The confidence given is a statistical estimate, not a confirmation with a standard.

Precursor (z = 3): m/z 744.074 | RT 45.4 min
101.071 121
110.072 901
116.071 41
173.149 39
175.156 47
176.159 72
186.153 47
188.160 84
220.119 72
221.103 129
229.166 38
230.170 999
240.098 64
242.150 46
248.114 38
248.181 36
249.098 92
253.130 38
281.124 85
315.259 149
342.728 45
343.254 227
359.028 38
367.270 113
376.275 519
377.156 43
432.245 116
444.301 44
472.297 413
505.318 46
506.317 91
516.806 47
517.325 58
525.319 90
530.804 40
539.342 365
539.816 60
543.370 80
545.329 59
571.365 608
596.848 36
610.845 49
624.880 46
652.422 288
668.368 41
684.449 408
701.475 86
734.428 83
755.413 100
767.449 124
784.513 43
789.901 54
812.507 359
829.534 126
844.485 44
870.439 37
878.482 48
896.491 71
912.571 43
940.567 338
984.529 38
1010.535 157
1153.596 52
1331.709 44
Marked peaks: y(1)+ +K(+229.16) (376.275) | y(2)+ +Y (539.342) | y(3)+ +I (652.422) | y(4)+ +D (767.449) | y(5)+ +E (896.491) | y(6)+ +N (1010.535) | y(7)+ +E(+14.02) (1153.596) | b(1)+ +(+229.16)-I (343.254) | b(2)+ +E (472.297) | b(3)+ +V (571.365) | b(4)+ +L (684.449) | b(5)+ +Q (812.507) | b(6)+ +Q (940.567) | b(8)++ +HE(+14.02) (610.845) | b(11)++ +NED (789.901) | y(5)-H2O+ (878.482) | b(7)-NH3++ (530.804) | a(1)+ (315.259) | a(2)+ (444.301) | a(3)+ (543.370) | a(5)+ (784.513) | a(6)+ (912.571) | internal LQ (242.150) | internal HE(+14.02)-CO (253.130) | internal HE(+14.02) (281.124) | imm. Q (101.071) | imm. H (110.072) | intact tag (230.170)
Ranking: {"(+229.16)-IEVLQQHE(+14.02)NEDIYK(+229.16)": "90%"}
Modifications: a TMT 6/10/11-plex tag on the N-terminus, methylation on E8 and a TMT 6/10/11-plex tag on K14
Calculated mass: 2229.2047 Da
Cleavages seen: 13 of 13
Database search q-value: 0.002
Protein match: Importin subunit alpha-4 (Kpna3, O35344)
Neutral mass: 2229.200 Da

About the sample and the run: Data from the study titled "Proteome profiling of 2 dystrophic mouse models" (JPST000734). Organism: Mus musculus. Experimental condition: strain: C57BL/6 background; material: tibialis anterior muscle; health: mixed: healthy and Duchenne muscular dystrophy models; multiplexed genotypes: wild type, mdx, mdx52 (3 mice each); fraction: IEF fraction 58. Cleaved with trypsin. Peptides were fragmented with HCD and the spectra were recorded on Q Exactive.